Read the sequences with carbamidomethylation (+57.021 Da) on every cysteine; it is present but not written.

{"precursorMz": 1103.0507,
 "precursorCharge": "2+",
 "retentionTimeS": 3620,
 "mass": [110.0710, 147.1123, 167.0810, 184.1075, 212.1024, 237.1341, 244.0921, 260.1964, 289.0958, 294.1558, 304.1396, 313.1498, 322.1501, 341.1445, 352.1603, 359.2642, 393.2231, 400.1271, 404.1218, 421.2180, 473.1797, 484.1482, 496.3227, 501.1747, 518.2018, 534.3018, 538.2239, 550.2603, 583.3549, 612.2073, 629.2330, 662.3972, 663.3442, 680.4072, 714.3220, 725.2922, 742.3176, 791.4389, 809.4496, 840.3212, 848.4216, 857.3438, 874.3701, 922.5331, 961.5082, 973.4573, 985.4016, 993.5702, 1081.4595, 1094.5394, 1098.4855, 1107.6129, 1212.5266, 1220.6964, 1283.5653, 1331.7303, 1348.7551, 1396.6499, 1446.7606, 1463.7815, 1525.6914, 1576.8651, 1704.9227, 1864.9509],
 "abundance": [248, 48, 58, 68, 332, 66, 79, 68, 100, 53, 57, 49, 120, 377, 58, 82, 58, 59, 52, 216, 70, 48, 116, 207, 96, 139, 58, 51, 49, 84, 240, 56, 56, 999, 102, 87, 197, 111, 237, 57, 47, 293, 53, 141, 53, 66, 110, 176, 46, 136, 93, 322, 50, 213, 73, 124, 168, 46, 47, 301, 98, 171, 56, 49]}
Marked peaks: 110.0710 imm(H) | 147.1123 y1 | 184.1075 a2 | 212.1024 b2 | 237.1341 int HV | 244.0921 int NE | 260.1964 y2 | 289.0958 int CQ | 304.1396 int PSH-H2O | 313.1498 a3 | 322.1501 int PSH | 341.1445 b3 | 359.2642 y3 | 404.1218 int NEC | 421.2180 int PSHV | 473.1797 a4 | 484.1482 b4-NH3 | 496.3227 y4 | 501.1747 b4 | 534.3018 int PSHVL | 583.3549 y5 | 612.2073 b5-NH3 | 629.2330 b5 | 662.3972 y6-H2O | 680.4072 y6 | 714.3220 a6 | 725.2922 b6-NH3 | 742.3176 b6 | 791.4389 y7-H2O | 809.4496 y7 | 840.3212 b7-NH3 | 857.3438 b7 | 922.5331 y8 | 973.4573 b17++ | 985.4016 b8 | 993.5702 y9 | 1081.4595 b9-NH3 | 1094.5394 precursor-NH3++ | 1098.4855 b9 | 1107.6129 y10 | 1212.5266 b10 | 1220.6964 y11 | 1283.5653 b11 | 1331.7303 y12-NH3 | 1348.7551 y12 | 1396.6499 b12 | 1446.7606 y13-NH3 | 1463.7815 y13 | 1525.6914 b13 | 1576.8651 y14 | 1704.9227 y15 | 1864.9509 y16
Likeliest peptide: PNECQLDQLNALEPSHVLK (almost certain)
Monoisotopic mass: 2204.0896 Da
Mass error: -1.2 ppm
Matched intensity: 92%
Bonds covered: 17 of 18
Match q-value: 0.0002
Precursor neutral mass: 2204.087 Da
Stretches of unproven order: P1-N2

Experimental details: Experimental condition: organism: Brassica napus; material: rapeseed protein isolate; extract: alkaline extraction, acid precipitation, soluble at pH 7.2, ultrafiltration 3 kDa. The protein sample was treated with trypsin for digestion. For these measurements the instrument was Orbitrap Exploris 480 and fragmentation was done by HCD.